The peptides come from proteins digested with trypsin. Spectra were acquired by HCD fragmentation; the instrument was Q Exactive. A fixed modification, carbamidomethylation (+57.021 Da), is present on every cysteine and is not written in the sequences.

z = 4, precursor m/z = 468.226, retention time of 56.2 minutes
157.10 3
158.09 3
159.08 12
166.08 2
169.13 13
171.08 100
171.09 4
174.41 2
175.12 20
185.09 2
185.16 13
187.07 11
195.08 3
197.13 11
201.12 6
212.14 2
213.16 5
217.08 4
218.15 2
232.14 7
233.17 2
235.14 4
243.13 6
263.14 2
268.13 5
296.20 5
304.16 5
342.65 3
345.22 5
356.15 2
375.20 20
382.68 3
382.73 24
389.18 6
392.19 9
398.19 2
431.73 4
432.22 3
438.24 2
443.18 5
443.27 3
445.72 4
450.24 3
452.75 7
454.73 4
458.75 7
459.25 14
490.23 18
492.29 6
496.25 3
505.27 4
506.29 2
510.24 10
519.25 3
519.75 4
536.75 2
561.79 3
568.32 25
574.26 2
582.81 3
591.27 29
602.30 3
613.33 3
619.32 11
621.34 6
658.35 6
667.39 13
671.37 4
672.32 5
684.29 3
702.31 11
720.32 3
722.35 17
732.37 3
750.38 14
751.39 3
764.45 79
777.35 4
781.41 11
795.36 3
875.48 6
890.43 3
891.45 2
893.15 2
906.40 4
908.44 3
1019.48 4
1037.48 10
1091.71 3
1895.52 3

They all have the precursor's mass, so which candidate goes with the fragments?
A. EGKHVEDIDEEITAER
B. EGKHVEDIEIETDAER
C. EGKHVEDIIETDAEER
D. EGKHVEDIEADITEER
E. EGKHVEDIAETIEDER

EGKHVEDIEIETDAER, option B.

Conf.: confident
Annotated peaks: y5 (591.27); y1 (175.12); y3 (375.20); y4 (490.23); a2 (159.08); b2 (187.07); y6-H2O (702.31); b9 (1037.48); b9-H2O 2+ (510.24); b7-H2O 2+ (389.18); y2 (304.16); b9-H2O (1019.48); b8-H2O 2+ (445.72); b8 2+ (454.73); b7-H2O (777.35); b9 2+ isotope (519.75); b7 (795.36); y6 (720.32); y1-NH3 (158.09); b9 2+ (519.25); b8 (908.44); b7 2+ (398.19)